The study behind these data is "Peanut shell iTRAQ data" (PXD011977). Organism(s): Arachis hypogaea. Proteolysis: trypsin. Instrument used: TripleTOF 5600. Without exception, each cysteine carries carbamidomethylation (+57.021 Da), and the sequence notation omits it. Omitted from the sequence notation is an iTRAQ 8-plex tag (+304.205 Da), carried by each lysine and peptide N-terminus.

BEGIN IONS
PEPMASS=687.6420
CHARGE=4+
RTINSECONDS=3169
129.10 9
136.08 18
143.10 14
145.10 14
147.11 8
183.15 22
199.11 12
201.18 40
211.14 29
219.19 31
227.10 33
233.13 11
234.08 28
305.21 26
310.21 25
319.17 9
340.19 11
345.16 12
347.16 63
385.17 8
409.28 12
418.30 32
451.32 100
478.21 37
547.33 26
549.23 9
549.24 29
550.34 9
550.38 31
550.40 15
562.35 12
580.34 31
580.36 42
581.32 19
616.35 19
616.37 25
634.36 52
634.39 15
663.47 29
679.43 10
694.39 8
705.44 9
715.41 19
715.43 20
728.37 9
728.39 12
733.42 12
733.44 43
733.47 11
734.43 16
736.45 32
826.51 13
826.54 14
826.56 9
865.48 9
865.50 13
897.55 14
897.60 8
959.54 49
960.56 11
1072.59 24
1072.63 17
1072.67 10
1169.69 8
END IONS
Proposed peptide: IESVPELPLVVSDTVEGVEK (high)
Modified residues: only the fixed ones | Chemical formula: C109[13C]14H207N27[15N]2O40 | Monoisotopic mass: 2746.5466 Da | Mass error: -2.8 ppm | Explained intensity: 40% | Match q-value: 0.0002 | Residues whose order the peaks leave open: P5-E6, V10-V15
Annotation: 451.32 (y1), 634.36 (b3), 959.54 (b6), 733.44 (b4), 580.36 (y2), 736.45 (y4), 418.30 (b1), 547.33 (b2), 305.21 (tag ion), 310.21 (PLV internal), 616.37 (b3-H2O), 715.43 (b4-H2O), 1072.63 (b7), 865.50 (y5), 733.42 (y11++), 562.35 (y2-H2O), 679.43 (y3), 705.44 (a4), 1169.69 (b8)